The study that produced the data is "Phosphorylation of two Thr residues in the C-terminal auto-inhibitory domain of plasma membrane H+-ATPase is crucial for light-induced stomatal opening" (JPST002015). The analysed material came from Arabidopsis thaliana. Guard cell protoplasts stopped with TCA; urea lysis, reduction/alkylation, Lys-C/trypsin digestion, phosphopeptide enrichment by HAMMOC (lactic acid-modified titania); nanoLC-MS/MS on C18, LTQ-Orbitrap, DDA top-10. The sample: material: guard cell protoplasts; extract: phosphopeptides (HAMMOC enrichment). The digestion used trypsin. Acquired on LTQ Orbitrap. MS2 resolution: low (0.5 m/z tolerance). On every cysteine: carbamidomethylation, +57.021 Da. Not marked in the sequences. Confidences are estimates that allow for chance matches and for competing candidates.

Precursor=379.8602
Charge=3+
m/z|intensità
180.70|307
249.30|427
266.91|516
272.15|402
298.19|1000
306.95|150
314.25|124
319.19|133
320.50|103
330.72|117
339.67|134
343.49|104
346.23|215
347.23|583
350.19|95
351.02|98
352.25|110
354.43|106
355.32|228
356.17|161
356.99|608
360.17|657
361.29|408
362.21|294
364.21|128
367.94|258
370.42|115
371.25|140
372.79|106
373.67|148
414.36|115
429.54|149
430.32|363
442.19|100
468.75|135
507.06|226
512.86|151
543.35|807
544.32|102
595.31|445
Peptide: RVTGEPALS[Phospho]K, probability 0.99
Modifications: phosphorylation on S9 | Elemental formula: C45H81N14O18P | Theoretical neutral mass: 1136.5591 Da | Precursor mass error: -0.3 ppm | Cleavages seen: 3 of 9 | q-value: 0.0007 | Measured neutral mass: 1136.559 Da
Peak labels: 272.15 = b5++, 298.19 = y5++, 314.25 = y2, 347.23 = p-H3PO4+++, 414.36 = b4, 442.19 = y8++ or y9-H3PO4++, 543.35 = b5, 544.32 = b5 13C, 595.31 = y5